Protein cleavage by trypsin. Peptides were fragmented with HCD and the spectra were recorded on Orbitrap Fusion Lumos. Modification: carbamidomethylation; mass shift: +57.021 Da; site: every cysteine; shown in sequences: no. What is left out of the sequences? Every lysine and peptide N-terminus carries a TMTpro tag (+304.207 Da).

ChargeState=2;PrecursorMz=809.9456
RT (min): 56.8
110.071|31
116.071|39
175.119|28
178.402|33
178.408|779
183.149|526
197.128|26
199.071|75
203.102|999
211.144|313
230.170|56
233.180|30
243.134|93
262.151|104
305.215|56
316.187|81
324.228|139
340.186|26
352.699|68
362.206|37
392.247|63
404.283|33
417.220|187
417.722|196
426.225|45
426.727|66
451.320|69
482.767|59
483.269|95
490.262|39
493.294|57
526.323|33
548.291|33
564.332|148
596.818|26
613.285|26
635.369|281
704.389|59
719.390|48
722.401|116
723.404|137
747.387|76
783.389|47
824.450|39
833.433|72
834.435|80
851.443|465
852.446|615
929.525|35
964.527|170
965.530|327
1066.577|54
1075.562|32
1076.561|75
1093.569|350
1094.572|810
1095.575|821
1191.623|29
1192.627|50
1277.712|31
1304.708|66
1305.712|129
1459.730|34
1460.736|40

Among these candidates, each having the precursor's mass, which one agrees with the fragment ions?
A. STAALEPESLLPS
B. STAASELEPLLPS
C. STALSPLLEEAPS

B, STAASELEPLLPS.

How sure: 0.99
Explained peaks:
203.102  y2
316.187  y3
526.323  y5
392.247  b1
493.294  b2
564.332  b3
635.369  b4
722.401  b5
851.443  b6
964.527  b7
1093.569  b8
704.389  b5-H2O
833.433  b6-H2O
1075.562  b8-H2O
324.228  internal PLL
340.186  internal LEP
305.215  whole tag